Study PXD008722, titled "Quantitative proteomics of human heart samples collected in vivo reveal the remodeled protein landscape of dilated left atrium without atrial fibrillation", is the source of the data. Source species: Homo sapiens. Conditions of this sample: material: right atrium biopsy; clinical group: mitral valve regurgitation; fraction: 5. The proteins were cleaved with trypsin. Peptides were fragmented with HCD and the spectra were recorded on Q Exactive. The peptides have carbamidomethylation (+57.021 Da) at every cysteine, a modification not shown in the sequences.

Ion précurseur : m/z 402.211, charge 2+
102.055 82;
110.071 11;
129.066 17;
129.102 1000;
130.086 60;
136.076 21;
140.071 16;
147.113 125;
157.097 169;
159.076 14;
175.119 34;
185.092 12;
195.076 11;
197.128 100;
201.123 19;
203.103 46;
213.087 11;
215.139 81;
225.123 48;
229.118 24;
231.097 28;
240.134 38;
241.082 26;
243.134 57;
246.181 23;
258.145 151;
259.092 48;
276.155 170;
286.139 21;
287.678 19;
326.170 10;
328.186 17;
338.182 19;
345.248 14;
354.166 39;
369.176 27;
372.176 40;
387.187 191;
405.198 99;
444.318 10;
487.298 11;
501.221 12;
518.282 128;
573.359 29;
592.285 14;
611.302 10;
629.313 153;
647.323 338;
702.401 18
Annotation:
imm(E) 102.055
a(2) 129.102
y(1)-NH3 130.086
y(1) 147.113
b(2) 157.097
internal VE-CO 201.123
internal EI-CO 215.139
internal EI-H2O 225.123
internal VE 229.118
internal EE-H2O 241.082
internal EI 243.134
a(3) 258.145
internal EE 259.092
y(2) 276.155
b(3) 286.139
internal EIE-H2O 354.166
internal EIE 372.176
y(3)-H2O 387.187
y(3) 405.198
internal EIEE 501.221
y(4) 518.282
y(5)-H2O 629.313
y(5) 647.323
Top candidate: GVEIEEK - 90% or GVELEEK - 10%
The sequence fits with Ile and with Leu.
Elemental formula: C34H58N8O14
Calculated mass: 802.4072 Da
Matched intensity: 84%
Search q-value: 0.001
Measured neutral mass: 802.407 Da
Probable second peptide in the scan: TEEVVVK (2+, m/z 402.23): b(2) 231.097, y(2) 246.181, y(3) 345.248, y(4) 444.318, y(5) 573.359, y(6) 702.401